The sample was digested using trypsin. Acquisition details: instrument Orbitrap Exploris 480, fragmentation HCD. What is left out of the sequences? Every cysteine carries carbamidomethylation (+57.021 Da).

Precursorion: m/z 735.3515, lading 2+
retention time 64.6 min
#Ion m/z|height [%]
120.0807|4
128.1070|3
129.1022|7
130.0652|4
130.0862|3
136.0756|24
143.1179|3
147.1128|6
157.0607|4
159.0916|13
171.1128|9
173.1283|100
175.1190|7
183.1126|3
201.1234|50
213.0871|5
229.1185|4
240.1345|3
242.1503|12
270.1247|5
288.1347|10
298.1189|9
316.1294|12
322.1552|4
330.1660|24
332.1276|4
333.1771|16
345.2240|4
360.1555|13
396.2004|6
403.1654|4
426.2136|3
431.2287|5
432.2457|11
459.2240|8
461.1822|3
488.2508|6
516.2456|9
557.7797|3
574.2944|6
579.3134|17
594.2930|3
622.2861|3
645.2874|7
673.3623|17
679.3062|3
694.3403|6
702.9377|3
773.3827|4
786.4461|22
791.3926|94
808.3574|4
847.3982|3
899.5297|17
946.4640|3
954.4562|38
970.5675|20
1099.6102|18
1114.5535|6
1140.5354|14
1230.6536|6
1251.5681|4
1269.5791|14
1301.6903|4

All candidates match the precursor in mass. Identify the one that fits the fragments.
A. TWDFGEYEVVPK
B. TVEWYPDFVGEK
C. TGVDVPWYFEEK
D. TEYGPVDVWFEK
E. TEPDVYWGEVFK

Choice B, TVEWYPDFVGEK.

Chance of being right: 0.99
Fragment assignments: {"173.1283": "a2", "791.3926": "y7", "201.1234": "b2", "954.4562": "y8", "136.0756": "immonium Y", "330.1660": "b3", "579.3134": "y5", "333.1771": "y3", "1140.5354": "y9", "1269.5791": "y10", "360.1555": "internal PDF", "159.0916": "immonium W", "316.1294": "internal EW", "432.2457": "y4", "288.1347": "internal EW-CO", "298.1189": "internal EW-H2O", "516.2456": "b4", "459.2240": "internal PDFV", "645.2874": "internal PDFVGE", "129.1022": "y1-H2O", "396.2004": "y7++", "694.3403": "y6", "488.2508": "a4", "147.1128": "y1", "213.0871": "internal PD", "120.0807": "immonium F", "1251.5681": "y10-H2O", "773.3827": "y7-H2O", "229.1185": "internal VE", "679.3062": "b5", "183.1126": "b2-H2O", "130.0862": "y1-NH3"}